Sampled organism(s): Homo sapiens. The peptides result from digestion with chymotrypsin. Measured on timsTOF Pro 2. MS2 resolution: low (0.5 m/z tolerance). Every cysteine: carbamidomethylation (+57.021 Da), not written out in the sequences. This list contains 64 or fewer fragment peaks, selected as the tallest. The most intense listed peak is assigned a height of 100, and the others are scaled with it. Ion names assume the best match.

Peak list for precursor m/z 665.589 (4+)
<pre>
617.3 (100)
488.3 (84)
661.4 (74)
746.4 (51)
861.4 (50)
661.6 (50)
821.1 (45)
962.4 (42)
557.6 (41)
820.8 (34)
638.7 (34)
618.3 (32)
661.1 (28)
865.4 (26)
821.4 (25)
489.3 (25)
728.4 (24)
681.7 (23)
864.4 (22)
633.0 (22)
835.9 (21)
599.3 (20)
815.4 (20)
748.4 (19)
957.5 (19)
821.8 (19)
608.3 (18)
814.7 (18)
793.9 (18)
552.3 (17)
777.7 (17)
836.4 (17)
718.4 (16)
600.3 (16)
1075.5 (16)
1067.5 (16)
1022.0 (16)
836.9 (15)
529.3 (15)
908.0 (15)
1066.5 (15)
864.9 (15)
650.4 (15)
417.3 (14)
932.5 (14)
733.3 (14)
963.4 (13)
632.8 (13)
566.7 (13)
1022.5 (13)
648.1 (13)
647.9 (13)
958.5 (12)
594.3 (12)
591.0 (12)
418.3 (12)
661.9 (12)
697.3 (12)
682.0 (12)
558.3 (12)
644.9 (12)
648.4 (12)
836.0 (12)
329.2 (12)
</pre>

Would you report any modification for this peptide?
None.

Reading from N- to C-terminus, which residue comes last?
Leucine or isoleucine (L/I).

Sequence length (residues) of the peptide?
24 residues.

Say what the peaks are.
417.3  y3
488.3  y4
617.3  y5
746.4  y6
861.4  y7
962.4  y8
1075.5  y9
835.9  y14++
557.6  y14+++
864.4  y15++
908.0  y16++
1066.5  y19++
821.1  y22+++
329.2  b3
932.5  b9
957.5  b18++
638.7  b18+++
1022.0  b19++
728.4  b14++ or y6-H2O
661.4  p-H2O++++
489.3  y4 M+1
618.3  y5 M+1
963.4  y8 M+1

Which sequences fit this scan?
AKEAKSETSGPQIKELTDEEAERL, 99%

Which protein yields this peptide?
Nuclear migration protein nudC (NUDC, Q9Y266), residues 92 to 115.

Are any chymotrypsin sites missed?
Number missed: 1, directly after L16.

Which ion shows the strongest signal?
It is y5 at m/z 617.3: the last 5 residues (EAERL), charge 1+.

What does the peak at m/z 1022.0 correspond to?
The ion at m/z 1022.0 is b19++, corresponding to the first 19 residues (AKEAKSETSGPQIKELTDE), charge 2+.